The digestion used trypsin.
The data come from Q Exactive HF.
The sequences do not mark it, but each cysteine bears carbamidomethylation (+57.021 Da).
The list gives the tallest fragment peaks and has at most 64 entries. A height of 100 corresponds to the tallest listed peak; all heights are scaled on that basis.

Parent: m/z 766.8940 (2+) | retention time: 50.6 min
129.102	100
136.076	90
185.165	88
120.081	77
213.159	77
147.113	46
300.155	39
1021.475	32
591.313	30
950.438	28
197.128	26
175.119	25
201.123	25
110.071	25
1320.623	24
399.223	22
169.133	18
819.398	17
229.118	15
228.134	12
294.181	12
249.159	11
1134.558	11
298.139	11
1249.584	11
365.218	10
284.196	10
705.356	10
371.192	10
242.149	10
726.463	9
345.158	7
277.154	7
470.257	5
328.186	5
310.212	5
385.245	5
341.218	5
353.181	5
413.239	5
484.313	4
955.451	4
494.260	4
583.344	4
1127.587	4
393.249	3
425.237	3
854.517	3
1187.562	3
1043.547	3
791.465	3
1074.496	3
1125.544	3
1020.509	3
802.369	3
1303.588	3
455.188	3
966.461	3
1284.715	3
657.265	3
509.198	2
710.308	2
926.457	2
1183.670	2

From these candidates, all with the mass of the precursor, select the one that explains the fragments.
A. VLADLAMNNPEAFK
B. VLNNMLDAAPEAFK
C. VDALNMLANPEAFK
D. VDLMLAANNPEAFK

A, namely VLADLAMNNPEAFK. Count of matched b and y ions: 16 for A, 7 for B, 9 for C and 8 for D.

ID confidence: 0.99
Fragment ions:
120.081,Imm-F
129.102,y_1-18
147.113,y_1
185.165,a_2
201.123,internal DL-28
213.159,b_2
229.118,internal DL
277.154,y_2-17
284.196,b_3
294.181,y_2
298.139,internal PEA
300.155,internal LAD
365.218,y_3
371.192,internal ADLA
399.223,b_4
413.239,internal LADL
455.188,internal NNPE
494.260,y_4
583.344,b_6
591.313,y_5
705.356,y_6
802.369,y_7-17
819.398,y_7
950.438,y_8
1021.475,y_9
1134.558,y_10
1249.584,y_11
1303.588,y_12-17
1320.623,y_12